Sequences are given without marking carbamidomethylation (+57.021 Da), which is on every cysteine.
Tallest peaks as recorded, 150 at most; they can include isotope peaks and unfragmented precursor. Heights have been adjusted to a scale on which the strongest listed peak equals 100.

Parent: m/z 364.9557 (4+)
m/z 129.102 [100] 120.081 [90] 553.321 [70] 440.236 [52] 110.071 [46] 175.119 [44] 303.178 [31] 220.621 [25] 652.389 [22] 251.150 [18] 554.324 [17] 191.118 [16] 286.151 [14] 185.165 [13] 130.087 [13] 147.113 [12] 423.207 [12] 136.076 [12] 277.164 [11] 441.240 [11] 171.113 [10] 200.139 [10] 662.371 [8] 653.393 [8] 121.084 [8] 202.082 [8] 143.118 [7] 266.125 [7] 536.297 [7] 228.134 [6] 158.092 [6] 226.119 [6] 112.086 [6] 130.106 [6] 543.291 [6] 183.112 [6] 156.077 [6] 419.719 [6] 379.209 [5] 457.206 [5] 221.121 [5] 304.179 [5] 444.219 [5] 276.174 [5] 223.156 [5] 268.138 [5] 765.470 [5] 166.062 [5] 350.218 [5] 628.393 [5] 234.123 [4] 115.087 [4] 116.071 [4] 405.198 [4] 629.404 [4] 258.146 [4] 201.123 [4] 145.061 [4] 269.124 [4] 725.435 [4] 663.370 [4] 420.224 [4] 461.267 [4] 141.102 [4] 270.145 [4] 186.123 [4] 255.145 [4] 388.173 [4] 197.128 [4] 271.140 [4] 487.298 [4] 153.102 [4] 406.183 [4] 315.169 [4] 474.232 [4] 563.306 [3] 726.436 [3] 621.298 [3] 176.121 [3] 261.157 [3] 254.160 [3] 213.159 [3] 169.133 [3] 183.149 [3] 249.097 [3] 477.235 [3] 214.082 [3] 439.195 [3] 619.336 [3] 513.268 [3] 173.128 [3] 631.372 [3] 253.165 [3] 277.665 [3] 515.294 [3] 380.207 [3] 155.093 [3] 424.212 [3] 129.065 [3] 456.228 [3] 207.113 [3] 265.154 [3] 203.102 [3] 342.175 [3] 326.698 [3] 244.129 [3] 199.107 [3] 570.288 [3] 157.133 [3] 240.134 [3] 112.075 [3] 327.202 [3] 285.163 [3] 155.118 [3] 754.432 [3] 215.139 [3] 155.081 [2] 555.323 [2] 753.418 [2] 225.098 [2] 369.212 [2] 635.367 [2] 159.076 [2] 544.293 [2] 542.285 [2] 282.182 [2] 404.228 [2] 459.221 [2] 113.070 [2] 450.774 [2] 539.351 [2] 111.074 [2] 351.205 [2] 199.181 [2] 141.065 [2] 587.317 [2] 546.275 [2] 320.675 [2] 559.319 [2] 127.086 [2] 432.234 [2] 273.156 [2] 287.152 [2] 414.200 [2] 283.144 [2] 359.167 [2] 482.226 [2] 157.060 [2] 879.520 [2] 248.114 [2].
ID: AFKGSSNLVLHQR [high]
Mods: none | Elemental formula: C64H105N21O18 | Monoisotopic mass: 1455.7946 Da | Precursor error: -0.7 ppm | Bonds covered: 8 of 12 | Observed mass: 1455.794 Da | Order not shown by the fragments: A1-G4
Fragment assignments: 110.071 immonium H, 111.074 immonium H isotope, 112.086 immonium R-NH3, 120.081 immonium F, 121.084 immonium F isotope, 145.061 GS internal, 158.092 y1-NH3+, 175.119 y1+, 176.121 y1+ isotope, 185.165 LV-CO internal, 186.123 KG internal, 191.118 a2+, 200.139 NL-CO internal, 202.082 SN internal, 213.159 LV internal, 220.621 y3++, 221.121 y3++ isotope, 223.156 LH-CO internal, 228.134 NL internal, 251.150 LH internal, 255.145 KGS-H2O internal, 266.125 HQ internal, 273.156 KGS internal, 277.164 y4++, 277.665 y4++ isotope, 286.151 y2-NH3+, 287.152 y2-NH3+ isotope, 303.178 y2+, 304.179 y2+ isotope, 315.169 SNL internal, 326.698 y5++, 327.202 NLV internal, 350.218 VLH internal, 379.209 LHQ internal, 404.228 b4+, 420.224 FKGS internal, 423.207 y3-NH3+, 424.212 y3-NH3+ isotope, 440.236 y3+, 441.240 y3+ isotope, 474.232 b5-NH3+, 536.297 y4-NH3+, 553.321 y4+, 554.324 y4+ isotope, 555.323 y4+ 2nd isotope, 635.367 y5-NH3+, 652.389 y5+, 653.393 y5+ isotope, 765.470 y6+, 879.520 y7+

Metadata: Conditions of this sample: run type: standard. Precursors were fragmented using HCD. Origin: chemical peptide synthesis.